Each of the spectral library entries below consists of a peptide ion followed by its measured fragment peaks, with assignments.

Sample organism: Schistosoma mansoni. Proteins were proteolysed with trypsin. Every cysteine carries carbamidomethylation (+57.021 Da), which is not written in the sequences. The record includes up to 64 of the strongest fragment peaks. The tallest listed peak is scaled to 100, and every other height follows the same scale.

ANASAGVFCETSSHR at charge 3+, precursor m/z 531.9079
110.071 12 immonium H
120.081 39 immonium F
129.102 71
130.086 8
133.043 6 immonium C(cam)
136.076 7
141.066 24
147.113 18
158.092 8 a2
159.076 10
165.102 10
169.061 27 b2-NH3
171.112 18
175.119 23 y1
181.098 8
186.087 45 b2
186.124 11
204.134 5
212.103 16
216.098 13 int SAG
228.134 10 int AGV
244.165 20
261.155 13
266.113 4
268.129 4
287.172 5
299.135 6
308.107 7
309.119 14
349.151 42
367.163 5
372.224 23
378.178 12
399.209 8 y3
403.991 5
406.172 24
424.181 5
429.245 7
486.241 19 y4
493.242 5
511.252 5
542.293 31
587.290 49 y5
621.333 5
639.346 92
696.367 76
716.331 49 y6
729.406 5
789.444 5
790.447 18
817.442 6
818.444 22
876.362 75 y7
936.429 7
1006.407 5 y8-NH3
1014.550 7
1023.427 100 y8
1080.796 4
1122.489 8 y9
1179.517 11 y10
1319.789 5
1429.292 6
1615.496 7
1616.050 7
Probability correct: 99%